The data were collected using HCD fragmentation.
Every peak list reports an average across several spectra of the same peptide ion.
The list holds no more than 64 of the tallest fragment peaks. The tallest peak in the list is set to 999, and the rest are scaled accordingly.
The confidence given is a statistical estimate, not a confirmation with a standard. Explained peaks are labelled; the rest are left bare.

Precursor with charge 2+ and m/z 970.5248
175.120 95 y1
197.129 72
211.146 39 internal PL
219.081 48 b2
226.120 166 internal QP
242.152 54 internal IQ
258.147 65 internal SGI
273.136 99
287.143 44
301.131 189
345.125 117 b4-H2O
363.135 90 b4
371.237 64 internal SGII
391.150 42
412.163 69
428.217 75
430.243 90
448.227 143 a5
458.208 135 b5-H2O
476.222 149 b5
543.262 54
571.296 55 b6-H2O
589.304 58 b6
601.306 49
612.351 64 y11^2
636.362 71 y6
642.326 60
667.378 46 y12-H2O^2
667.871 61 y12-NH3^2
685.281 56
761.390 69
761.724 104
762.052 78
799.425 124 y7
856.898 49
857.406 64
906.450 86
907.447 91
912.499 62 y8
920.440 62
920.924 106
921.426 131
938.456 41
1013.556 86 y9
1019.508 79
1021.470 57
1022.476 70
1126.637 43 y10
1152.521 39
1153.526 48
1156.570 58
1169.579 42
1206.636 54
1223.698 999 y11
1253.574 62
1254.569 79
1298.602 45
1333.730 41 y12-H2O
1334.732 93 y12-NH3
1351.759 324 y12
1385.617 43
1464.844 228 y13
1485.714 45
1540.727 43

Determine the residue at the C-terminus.
Arginine (R)

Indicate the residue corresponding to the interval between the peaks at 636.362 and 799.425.
Measured gap 163.063 versus residue mass 163.063: a match to tyrosine (Y).

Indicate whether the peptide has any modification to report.
No, nothing to report.

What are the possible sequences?
  SMSGIIQPLTIYGPHGIR, almost certain

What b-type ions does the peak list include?
b2, b4, b5 and b6.

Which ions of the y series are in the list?
y1, y6, y7, y8, y9, y10, y11, y12 and y13.

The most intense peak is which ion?
The ion y11 accounts for m/z 1223.698: the last 11 residues (PLTIYGPHGIR), charge 1+.